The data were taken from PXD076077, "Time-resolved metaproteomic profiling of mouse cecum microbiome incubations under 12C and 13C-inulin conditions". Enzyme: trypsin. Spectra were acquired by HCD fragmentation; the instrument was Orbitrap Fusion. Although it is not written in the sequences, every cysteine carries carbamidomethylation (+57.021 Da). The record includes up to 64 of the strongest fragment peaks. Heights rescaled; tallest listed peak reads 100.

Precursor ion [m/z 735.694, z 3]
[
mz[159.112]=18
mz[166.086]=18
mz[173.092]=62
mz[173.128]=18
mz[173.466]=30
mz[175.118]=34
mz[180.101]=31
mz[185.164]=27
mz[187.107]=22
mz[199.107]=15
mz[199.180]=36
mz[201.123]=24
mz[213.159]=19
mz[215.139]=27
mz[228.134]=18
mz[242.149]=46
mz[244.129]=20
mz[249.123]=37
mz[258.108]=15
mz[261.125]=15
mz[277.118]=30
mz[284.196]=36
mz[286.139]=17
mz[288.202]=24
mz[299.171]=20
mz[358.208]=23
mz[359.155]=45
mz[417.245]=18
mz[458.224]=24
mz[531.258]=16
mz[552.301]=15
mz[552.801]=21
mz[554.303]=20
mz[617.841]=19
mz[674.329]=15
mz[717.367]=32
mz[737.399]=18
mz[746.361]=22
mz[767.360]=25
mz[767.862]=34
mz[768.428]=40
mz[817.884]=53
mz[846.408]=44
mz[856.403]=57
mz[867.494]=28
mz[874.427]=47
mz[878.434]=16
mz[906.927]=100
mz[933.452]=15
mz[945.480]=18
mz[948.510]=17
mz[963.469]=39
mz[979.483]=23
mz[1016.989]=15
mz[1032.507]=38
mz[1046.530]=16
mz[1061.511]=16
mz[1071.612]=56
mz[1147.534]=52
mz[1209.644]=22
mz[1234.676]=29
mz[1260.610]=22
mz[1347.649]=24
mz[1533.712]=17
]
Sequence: TAADVLTGESLDSVEYHEIR (confidence 99%)
Modified residues: none
Calculated mass: 2204.0597 Da
Order taken from the database: T1-A2, G8-E9, S10-L11
Peak labels: y1+ 175.118, y2+ 288.202, y3+ 417.245, y4+ 554.303, y5+ 717.367, y6+ 846.408, y7+ 945.480, y8+ 1032.507, y9+ 1147.534, y11+ 1347.649, y11++ 674.329, y13+ 1533.712, y13++ 767.360, y14++ 817.884, y15++ 874.427, y18++ 1016.989, b2+ 173.092, b3+ 244.129, b4+ 359.155, b5+ 458.224, int(AAD) 258.108, int(ADV) 286.139, y13++ M+1 767.862